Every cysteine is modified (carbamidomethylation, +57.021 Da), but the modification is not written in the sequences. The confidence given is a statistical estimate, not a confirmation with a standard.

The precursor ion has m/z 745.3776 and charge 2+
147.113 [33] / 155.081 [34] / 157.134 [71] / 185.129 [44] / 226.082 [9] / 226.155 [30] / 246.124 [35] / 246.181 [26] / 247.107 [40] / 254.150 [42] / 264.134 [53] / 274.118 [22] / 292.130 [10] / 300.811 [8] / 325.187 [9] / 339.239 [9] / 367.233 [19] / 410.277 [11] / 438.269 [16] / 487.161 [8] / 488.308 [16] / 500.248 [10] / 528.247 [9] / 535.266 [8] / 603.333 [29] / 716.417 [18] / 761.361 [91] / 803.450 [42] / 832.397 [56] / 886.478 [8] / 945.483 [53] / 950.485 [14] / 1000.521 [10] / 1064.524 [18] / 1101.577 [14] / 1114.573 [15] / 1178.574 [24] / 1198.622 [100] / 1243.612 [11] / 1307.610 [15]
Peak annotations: y_4 (535.266), y_6 +PE (761.361), y_7 +A (832.397), y_8 +L (945.483), y_10 +GV (1101.577), y_11 +P (1198.622), b_2 +QY (292.130), b_2-H2O (274.118), b_5-NH3 (528.247), a_2 (264.134), internal PGV (254.150), internal PGVL (367.233), internal PGVLA (438.269)
First choice: QYPGVLAPETCVR
Est. probability: 99%
Modifications: only the fixed ones | Elemental formula: C65H104N18O20S | Precursor mass error: +0.8 ppm | Cleavages seen: 6 of 12 | Taxon: Rattus norvegicus | Order not fixed by the main ion series: Q1-Y2, G4-V5, P8-E9, T10-R13
Another precursor seems to contribute: ALENNM(ox)SLDEIVK, 2+, precursor 746.37. Ions: y_1 (147.113), b_2 (185.129), y_2 (246.181), y_4 (488.308), y_5 (603.333), y_6 (716.417), y_7 (803.450), y_8 (950.485), y_9 (1064.524), y_10 (1178.574), y_11 (1307.610)

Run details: Source organism: Rattus norvegicus. The sample: strain: Sprague-Dawley; material: liver; treatment: disulfiram; dose: 100 mg/kg body weight; medium: standard diet; time: 12 weeks. Proteolytic enzyme: trypsin. For these measurements the instrument was Q Exactive and fragmentation was done by HCD.